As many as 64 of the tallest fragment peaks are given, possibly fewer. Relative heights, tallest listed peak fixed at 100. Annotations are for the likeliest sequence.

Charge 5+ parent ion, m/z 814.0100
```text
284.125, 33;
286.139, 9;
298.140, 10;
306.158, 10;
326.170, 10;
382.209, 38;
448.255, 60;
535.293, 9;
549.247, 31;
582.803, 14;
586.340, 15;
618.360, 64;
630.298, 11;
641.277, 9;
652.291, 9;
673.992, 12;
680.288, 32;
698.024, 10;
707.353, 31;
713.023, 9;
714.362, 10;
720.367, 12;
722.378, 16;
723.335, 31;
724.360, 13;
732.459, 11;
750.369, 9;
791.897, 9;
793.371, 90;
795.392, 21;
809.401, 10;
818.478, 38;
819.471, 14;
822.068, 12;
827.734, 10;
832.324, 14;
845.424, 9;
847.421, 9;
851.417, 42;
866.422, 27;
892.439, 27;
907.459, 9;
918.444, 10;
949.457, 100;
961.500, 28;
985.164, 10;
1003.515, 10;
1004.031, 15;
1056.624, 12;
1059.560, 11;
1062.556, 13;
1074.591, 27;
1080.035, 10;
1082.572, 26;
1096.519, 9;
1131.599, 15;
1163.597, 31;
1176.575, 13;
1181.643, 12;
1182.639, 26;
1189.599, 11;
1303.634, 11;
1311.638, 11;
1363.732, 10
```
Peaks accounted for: 306.158 y2, 549.247 y4, 680.288 y5, 793.371 y6, 892.439 y7, 949.457 y8, 1062.556 y9, 722.378 y13^2+, 713.023 b19^3+, 1311.638 b24^2+, 286.139 int. DGL, 382.209 int. PGLN
Candidate peptides:
1. EHQEEVDGLHKHLGNTVNVEVDAAPGLNLGVIMNEMR picked at isotope +1 [0.85]
Modifications: none
Calculated mass: 4063.9844 Da
Intensity explained: 30%
Cleavages seen: 9 of 36
From protein: Keratin, type I cytoskeletal 20 (KRT20, P35900)
Protein positions: 207-243
Protein's organism: Homo sapiens
Observed mass: 4065.014 Da (M+1 peak)
Residues the ladder does not order: E1-V19, E20-A24, P25-N28, N34-E35, M36-R37

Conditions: The sample was sourced from Homo sapiens. Conditions of this sample: material: colon mucosa biopsy (sigmoid); clinical group: ulcerative colitis (non-inflamed tissue); method: nanoLC C18, Q Exactive Plus, positive DDA, label-free. Cleaved with trypsin. Acquired with HCD fragmentation.